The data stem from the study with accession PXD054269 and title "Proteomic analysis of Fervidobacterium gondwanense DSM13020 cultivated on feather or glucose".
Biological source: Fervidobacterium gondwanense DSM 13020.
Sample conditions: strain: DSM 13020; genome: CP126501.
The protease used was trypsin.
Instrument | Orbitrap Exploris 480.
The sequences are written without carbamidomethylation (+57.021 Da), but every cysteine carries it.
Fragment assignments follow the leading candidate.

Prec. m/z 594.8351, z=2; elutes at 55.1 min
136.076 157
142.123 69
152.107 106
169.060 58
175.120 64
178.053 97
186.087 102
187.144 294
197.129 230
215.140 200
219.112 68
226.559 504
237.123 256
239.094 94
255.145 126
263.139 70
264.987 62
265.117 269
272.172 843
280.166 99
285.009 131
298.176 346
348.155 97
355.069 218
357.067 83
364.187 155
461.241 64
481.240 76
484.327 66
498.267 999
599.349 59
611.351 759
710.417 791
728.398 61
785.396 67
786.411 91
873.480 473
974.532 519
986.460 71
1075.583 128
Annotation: 175.120 is y1 | 272.172 is y2 | 498.267 is y4 | 611.351 is y5 | 710.417 is y6 | 873.480 is y7 | 974.532 is y8 | 1075.583 is y9 | 215.140 is b2 | 255.145 is y2-NH3 | 481.240 is y4-NH3 | 197.129 is b2-H2O | 298.176 is b3-H2O | 461.241 is b4-H2O | 187.144 is a2 | 237.123 is internal-TY-CO | 263.139 is internal-YV | 265.117 is internal-TY | 364.187 is internal-TYV | 136.076 is imm(Y)
Suggested sequence: LTTYVIPEPR [99%]
Mods: none
Calculated mass: 1187.6550 Da
Intensity explained: 76%
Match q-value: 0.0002
Neutral mass: 1187.656 Da